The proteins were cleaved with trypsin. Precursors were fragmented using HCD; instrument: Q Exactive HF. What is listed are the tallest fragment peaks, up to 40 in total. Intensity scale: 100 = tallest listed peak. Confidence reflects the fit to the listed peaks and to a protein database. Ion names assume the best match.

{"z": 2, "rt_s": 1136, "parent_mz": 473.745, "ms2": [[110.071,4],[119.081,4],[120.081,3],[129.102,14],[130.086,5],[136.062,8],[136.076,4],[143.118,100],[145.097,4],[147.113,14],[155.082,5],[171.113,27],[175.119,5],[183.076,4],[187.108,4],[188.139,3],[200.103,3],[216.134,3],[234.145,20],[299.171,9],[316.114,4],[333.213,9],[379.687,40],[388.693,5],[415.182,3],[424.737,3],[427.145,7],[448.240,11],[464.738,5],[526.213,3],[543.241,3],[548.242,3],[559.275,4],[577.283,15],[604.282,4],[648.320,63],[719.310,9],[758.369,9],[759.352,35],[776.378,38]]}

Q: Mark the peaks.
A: y1 (147.113), y2 (234.145), y3 (333.213), y4 (448.240), y5 (577.283), y6 (648.320), y7 (776.378), y7^2+ (388.693), b2 (171.113), b3 (299.171), y1-18 (129.102), y1-17 (130.086), y2-18 (216.134), y5-18 (559.275), y7-18 (758.369), y7-17 (759.352), y7-18^2+ (379.687), a2 (143.118), precursor-18^2+ (464.738), internal VS (187.108), internal QA (200.103), internal AED (316.114), internal AEDV (415.182)

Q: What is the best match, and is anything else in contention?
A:
1) GLQAEDVSK (prob. 0.99)

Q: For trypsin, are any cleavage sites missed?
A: Zero.

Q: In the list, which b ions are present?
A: b2 and b3.

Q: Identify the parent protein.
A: Probable cold-shock protein (PA1159, Q9I4H8), residues 60 to 68.